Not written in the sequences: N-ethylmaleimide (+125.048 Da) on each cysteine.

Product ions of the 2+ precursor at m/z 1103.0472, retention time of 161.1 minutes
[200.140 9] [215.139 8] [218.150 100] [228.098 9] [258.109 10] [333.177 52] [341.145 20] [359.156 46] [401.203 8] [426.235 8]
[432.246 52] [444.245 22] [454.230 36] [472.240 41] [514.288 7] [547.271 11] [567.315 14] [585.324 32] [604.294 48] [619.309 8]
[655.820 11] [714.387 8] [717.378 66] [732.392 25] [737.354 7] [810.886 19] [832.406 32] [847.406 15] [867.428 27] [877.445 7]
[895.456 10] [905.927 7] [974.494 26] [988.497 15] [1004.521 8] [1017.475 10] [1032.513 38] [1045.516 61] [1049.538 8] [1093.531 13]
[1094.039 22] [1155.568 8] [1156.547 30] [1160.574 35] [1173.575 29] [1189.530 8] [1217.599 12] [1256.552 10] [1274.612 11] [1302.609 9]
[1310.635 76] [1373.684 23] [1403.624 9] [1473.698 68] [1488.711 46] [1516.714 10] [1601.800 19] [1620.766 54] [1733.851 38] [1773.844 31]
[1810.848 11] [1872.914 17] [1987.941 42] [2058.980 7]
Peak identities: 200.14 -> y2-H2O, 215.14 -> int(TI), 218.15 -> y2, 258.11 -> b3, 333.18 -> y3, 341.15 -> b4-H2O, 359.16 -> b4, 401.20 -> int(ADTI), 432.25 -> y4, 444.25 -> a5, 454.23 -> b5-H2O, 472.24 -> b5, 547.27 -> y5, 567.32 -> b6-H2O, 585.32 -> b6, 604.29 -> y6, 655.82 -> y13^2, 714.39 -> b7-H2O, 717.38 -> y7, 732.39 -> b7, 737.35 -> y14^2, 810.89 -> y15^2, 832.41 -> y8, 867.43 -> y16^2, 877.45 -> b8-H2O, 895.46 -> b8, 974.49 -> y18^2, 988.50 -> y10, 1004.52 -> a9, 1032.51 -> b9, 1045.52 -> y11, 1094.04 -> prec-H2O^2, 1155.57 -> y12-H2O, 1156.55 -> y12-NH3, 1160.57 -> b10, 1173.58 -> y12, 1217.60 -> b11, 1274.61 -> b12, 1310.64 -> y13, 1373.68 -> b13, 1473.70 -> y14, 1488.71 -> b14, 1601.80 -> b15, 1620.77 -> y15, 1733.85 -> y16, 1773.84 -> b17, 1872.91 -> b18, 1987.94 -> b19, 2058.98 -> b20
Ranked matches:
* AADTILFYHQGGVDIGDVDAK | 0.99
PTMs: none
Calculated mass: 2204.0750 Da
Intensity explained: 91%
Backbone bonds with an ion: 18 of 20
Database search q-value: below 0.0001
Precursor neutral mass: 2204.080 Da

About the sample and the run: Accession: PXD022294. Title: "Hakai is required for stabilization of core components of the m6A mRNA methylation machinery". The biological material was derived from Drosophila melanogaster. Recorded for this sample: strain: S2R+; material: cells; genotype: control knockdown (lacZ dsRNA). The enzyme used for digestion was trypsin. Instrument and fragmentation method: Q Exactive Plus, HCD.